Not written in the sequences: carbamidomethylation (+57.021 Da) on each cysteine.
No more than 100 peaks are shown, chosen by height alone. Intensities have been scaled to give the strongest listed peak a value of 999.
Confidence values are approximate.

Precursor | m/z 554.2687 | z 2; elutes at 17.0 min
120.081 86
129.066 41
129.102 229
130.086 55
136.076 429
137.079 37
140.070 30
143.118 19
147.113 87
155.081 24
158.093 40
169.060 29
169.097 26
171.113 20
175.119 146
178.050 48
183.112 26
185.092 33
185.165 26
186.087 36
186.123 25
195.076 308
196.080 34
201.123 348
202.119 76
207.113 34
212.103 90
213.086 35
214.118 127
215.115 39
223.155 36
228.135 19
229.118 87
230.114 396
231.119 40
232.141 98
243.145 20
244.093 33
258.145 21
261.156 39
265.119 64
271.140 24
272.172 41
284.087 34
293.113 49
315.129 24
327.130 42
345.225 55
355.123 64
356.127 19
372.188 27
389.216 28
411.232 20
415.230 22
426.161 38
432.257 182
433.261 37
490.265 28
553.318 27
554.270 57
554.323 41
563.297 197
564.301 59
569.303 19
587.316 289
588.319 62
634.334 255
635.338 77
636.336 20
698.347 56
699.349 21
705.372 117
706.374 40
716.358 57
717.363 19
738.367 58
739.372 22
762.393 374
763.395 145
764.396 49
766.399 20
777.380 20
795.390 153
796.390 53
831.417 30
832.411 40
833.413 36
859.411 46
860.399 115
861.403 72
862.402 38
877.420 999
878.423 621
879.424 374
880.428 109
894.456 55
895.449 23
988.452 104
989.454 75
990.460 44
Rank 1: DLYEPTQGGK, 99%
Mods: none; Molecular formula: C48H74N12O18; Monoisotopic mass: 1106.5244 Da; Share of listed intensity explained: 22%; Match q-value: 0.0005; Organism: Gallus gallus; Measured neutral mass: 1106.523 Da; Stretches of unproven order: D1-L2
Peaks accounted for:
mz,ion
147.11,y1
261.16,y3
389.22,y4
490.27,y5
587.32,y6
716.36,y7
229.12,b2
129.10,y1-H2O
130.09,y1-NH3
186.12,y2-H2O
243.15,y3-H2O
372.19,y4-NH3
569.30,y6-H2O
698.35,y7-H2O
201.12,a2
554.27,p(2+)
136.08,immonium Y
137.08,immonium Y M+1
588.32,y6 M+1
699.35,y7-H2O M+1
717.36,y7 M+1

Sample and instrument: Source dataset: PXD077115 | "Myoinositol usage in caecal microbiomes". This one is from Gallus gallus. The sample: material: enrichment culture cell pellet from caecal digesta; treatment: 13C-labelled myo-inositol, 1 mM; dose: 1 mM; time: 8 hour incubation; medium: anaerobic minimal medium, 39 °C. Proteins were proteolysed with trypsin. Precursors were fragmented using HCD; instrument: Q Exactive HF.